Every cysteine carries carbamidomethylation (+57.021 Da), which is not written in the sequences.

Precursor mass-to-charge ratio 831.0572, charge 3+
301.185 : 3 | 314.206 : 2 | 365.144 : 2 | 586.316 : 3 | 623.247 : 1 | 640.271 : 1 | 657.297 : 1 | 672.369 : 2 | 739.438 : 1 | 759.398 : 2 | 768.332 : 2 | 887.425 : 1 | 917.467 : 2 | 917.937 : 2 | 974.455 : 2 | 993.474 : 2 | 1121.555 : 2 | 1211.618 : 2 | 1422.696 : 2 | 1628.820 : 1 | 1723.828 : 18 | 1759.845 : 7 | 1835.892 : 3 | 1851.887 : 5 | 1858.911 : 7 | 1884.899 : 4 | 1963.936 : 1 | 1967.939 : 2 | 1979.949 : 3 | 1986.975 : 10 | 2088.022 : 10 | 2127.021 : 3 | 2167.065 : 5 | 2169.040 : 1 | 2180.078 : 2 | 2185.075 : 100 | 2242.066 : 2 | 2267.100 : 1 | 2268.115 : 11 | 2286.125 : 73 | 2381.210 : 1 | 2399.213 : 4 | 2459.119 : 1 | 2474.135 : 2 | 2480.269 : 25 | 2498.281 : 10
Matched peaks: 365.144 is b3, 623.247 is b5-NH3, 640.271 is b5, 768.332 is b6, 917.937 is y17-NH3 2+, 1422.696 is y13, 1723.828 is y16, 1851.887 is y17, 1979.949 is y18, 2127.021 is y19
Leading candidate: SYNFQQPGFTSGTGHFTAMVWK, low, 60%; or none of these, low, 40%

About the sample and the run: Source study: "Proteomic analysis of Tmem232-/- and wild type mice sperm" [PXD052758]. organism=Mus musculus. Sample conditions: material: sperm from caudal epididymis; time: 8 weeks old; multiplexed genotypes: Tmem232 knockout and wild type. The protein sample was treated with trypsin for digestion. The data come from timsTOF Pro. Processing: isotope clusters collapsed and converted to charge 1; other peaks left as measured.